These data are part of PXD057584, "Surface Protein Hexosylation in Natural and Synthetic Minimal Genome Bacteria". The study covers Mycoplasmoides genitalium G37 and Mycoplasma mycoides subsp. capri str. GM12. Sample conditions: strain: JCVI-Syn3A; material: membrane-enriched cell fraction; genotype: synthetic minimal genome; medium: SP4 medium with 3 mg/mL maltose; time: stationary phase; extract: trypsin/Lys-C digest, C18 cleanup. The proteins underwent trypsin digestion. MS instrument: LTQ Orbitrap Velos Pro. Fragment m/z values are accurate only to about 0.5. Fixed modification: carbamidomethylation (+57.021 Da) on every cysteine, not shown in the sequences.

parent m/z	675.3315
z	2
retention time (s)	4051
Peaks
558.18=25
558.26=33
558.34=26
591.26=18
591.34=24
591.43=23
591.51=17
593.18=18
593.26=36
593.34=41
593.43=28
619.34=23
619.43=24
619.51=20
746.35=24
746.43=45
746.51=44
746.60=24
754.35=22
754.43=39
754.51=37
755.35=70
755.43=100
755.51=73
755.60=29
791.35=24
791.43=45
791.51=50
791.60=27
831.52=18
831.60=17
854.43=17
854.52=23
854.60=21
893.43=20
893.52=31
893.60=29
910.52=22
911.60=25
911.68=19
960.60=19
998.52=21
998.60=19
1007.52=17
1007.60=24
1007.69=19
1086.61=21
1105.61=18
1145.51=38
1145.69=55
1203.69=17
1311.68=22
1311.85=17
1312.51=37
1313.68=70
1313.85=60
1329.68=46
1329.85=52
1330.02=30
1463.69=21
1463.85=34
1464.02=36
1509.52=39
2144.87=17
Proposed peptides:
1. LGGDNFDEEIIK (confidence 90%)
Modifications: none
Formula: C59H92N14O22
Calculated monoisotopic mass: 1348.6511 Da
Error: -1.9 ppm
Intensity explained: 8%
Bonds covered: 4 of 11
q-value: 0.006
Protein: Chaperone protein DnaK (dnaK, Q6MT06)
Order taken from the database: L1-D4, D7-I11
Identified fragments: 746.43 y_6 | 831.52 b_8-NH3 | 893.52 y_7 | 1007.60 y_8 | 1105.61 y_9-NH3 | 1203.69 b_11